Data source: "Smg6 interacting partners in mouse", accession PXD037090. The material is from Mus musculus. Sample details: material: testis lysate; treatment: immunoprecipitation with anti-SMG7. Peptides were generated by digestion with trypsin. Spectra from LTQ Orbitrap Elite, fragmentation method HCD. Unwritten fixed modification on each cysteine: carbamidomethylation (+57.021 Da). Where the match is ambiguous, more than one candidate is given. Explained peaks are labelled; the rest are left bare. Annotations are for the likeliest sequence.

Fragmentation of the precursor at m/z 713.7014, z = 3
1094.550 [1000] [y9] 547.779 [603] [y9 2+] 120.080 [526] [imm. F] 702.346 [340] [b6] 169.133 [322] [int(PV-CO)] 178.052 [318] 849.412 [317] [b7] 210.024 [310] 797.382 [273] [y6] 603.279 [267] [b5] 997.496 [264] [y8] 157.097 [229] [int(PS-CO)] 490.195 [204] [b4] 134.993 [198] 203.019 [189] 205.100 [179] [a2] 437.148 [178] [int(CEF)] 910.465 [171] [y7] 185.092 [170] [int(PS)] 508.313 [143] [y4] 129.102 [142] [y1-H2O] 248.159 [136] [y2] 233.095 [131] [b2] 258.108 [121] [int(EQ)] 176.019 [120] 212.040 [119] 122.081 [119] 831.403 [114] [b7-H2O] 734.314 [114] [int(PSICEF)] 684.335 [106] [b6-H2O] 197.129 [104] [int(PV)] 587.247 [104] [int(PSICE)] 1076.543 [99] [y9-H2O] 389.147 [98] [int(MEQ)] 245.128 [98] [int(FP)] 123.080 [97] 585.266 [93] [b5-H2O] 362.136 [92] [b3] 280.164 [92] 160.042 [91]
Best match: TMEQIVFPVPSICEFLTK
How sure: 0.99
Close rivals: none close
Mods: only the fixed ones
Formula: C98H155N21O28S2
Calculated mass: 2138.0792 Da
Error: +1.5 ppm
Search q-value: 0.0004
Measured neutral mass: 2138.082 Da
Order not shown by the fragments: T1-M2, P8-V9, C13-E14, F15-L16, T17-K18